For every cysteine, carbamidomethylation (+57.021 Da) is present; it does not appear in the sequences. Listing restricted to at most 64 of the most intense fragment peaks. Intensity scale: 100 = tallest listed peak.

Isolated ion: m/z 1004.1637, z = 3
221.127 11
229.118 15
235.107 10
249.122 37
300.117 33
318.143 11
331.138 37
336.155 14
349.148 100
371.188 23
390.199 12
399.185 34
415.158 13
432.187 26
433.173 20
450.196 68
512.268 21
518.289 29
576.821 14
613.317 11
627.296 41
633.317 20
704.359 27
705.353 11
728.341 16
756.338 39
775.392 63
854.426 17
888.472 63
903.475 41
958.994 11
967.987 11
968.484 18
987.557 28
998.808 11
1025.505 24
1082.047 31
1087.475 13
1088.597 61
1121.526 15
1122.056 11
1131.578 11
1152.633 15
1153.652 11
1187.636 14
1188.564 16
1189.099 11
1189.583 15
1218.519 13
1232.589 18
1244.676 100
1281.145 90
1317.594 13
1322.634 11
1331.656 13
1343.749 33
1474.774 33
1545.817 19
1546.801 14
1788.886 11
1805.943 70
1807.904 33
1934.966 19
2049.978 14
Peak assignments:
  390.199 y3 +NEK
  518.289 y4 +K
  633.317 y5 +D
  704.359 y6 +A
  775.392 y7 +A
  888.472 y8 +I
  987.557 y9 +V
  1088.597 y10 +T
  1187.636 y11 +V
  1244.676 y12 +G
  1343.749 y13 +V
  1474.774 y14 +M
  1545.817 y15 +A
  1805.943 y17 +PY
  903.475 y17++
  1934.966 y18 +E
  967.987 y18++
  2049.978 y19 +D
  1025.505 y19++
  1082.047 y20++ +L
  1131.578 y21++ +V
  1189.099 y22++ +D
  1232.589 y23++ +S
  1281.145 y24++ +P
  1331.656 y25++ +T
  349.148 b3 +NSF
  450.196 b4 +T
  1788.886 y17-NH3
  958.994 y18-H2O++
  1322.634 y25-H2O++
  331.138 b3-H2O
  432.187 b4-H2O
  433.173 b4-NH3
  221.127 internal FT-CO
  229.118 internal LD
  235.107 internal SF
  249.122 internal FT
  300.117 internal PSD
  318.143 internal SFT-H2O
  336.155 internal SFT
  371.188 internal IAAD
  399.185 internal PSDV
  512.268 internal PSDVL
  627.296 internal PSDVLD
  968.484 y18++ isotope
Interpretation: NSFTPSDVLDEPYAMVGVTVIAADKNEK
Posterior probability: 0.99
Elemental formula: C132H208N32O46S
Calculated mass: 3009.4641 Da
Matched intensity: 82%
Cleavages seen: 22 of 27
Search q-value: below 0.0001
Protein match: Alkanal monooxygenase (BATR1942_14975, A0ABN3ZI04)

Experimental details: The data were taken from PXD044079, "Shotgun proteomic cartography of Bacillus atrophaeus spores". The sample originates from Bacillus atrophaeus ATCC 9372. Shotgun proteomics was used to catalogue the proteome of Bacillus atrophaeus spores, a biological indicator used to test decontamination procedures. Four spore protein samples were analysed. Sample conditions: strain: ATCC 9372; material: spores; extract: SDS-PAGE single band, trypsin digest. The sample was digested using trypsin. MS used: Q Exactive HF.